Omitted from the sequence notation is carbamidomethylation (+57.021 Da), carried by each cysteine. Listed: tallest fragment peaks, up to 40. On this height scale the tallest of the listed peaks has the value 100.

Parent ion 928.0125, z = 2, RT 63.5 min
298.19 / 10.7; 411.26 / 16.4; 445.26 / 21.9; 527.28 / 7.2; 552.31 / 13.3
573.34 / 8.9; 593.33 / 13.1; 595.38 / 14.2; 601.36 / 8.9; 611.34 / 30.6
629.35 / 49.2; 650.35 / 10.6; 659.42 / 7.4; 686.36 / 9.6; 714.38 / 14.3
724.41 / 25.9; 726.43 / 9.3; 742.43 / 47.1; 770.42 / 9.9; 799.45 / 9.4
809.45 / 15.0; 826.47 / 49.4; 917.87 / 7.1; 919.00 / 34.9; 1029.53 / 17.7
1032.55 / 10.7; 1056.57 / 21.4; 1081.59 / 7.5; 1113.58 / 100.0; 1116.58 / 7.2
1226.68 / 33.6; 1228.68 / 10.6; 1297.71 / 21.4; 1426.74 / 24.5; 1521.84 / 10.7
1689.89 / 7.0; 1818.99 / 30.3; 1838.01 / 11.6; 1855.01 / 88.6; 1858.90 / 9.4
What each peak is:
573.34 → y5+
826.47 → y8+
1056.57 → y10+
1113.58 → y11+
1226.68 → y12+
1297.71 → y13+
1426.74 → y14+
770.42 → y15++
629.35 → b6+
742.43 → b7+
799.45 → b8+
1029.53 → b10+
809.45 → y8-NH3+
411.26 → b4-H2O+
611.34 → b6-H2O+
724.41 → b7-H2O+
919.00 → prec-H2O++
1855.01 → prec+
552.31 → int(PVGQAV)
Candidate peptides:
1. ITTIEAIGETPVGQAVQK (0.90)
Mods: none
Calculated monoisotopic mass: 1854.0098 Da
Precursor mass error: +0.3 ppm
Share of listed intensity explained: 72%
Cleavages seen: 8 of 17
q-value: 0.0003
Observed mass: 1854.010 Da

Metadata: The digesting enzyme was trypsin. Acquisition was done on timsTOF Pro.